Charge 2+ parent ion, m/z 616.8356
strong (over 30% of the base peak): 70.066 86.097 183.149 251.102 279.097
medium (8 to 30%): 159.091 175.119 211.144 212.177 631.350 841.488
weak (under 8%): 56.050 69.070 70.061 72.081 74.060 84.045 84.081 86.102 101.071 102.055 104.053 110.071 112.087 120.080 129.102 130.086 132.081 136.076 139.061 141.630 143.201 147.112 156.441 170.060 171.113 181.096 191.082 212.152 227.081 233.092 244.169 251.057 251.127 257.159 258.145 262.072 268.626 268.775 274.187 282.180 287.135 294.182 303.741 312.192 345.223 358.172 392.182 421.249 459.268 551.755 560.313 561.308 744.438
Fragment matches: 175.119: y1 | 274.187: y2 | 345.223: y3 | 459.268: y4 | 560.313: y5 | 631.350: y6 | 744.438: y7 | 841.488: y8 | 421.249: y8^2 | 279.097: b2 | 392.182: b3 | 257.159: y2-NH3 | 251.102: a2 | 171.113: internal-AV | 183.149: internal-IP-CO | 211.144: internal-IP | 282.180: internal-PLA | 287.135: internal-ATN | 358.172: internal-ATNA | 70.066: P immonium | 72.081: V immonium | 74.060: T immonium | 86.097: L/I immonium | 112.087: R-NH3 immonium | 136.076: Y immonium
Plausible peptides:
1. DYIPLATNAVR (confident)
Modified residues: none | Precursor error: +0.5 ppm | Intensity explained: 81% | Bonds covered: 9 of 10 | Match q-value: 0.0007 | Precursor neutral mass: 1231.657 Da | Order not fixed by the main ion series: D1-Y2

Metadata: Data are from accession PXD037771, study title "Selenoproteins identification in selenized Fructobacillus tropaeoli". The specimen is from Fructobacillus tropaeoli. Sample conditions: strain: CRL 2034; material: cell-free extract; medium: MRSf; time: 24 h growth; extract: size-exclusion chromatography selenium peak fraction, trypsin digest. Digestion of the proteins employed trypsin. Instrument = Q Exactive HF; fragmentation = HCD.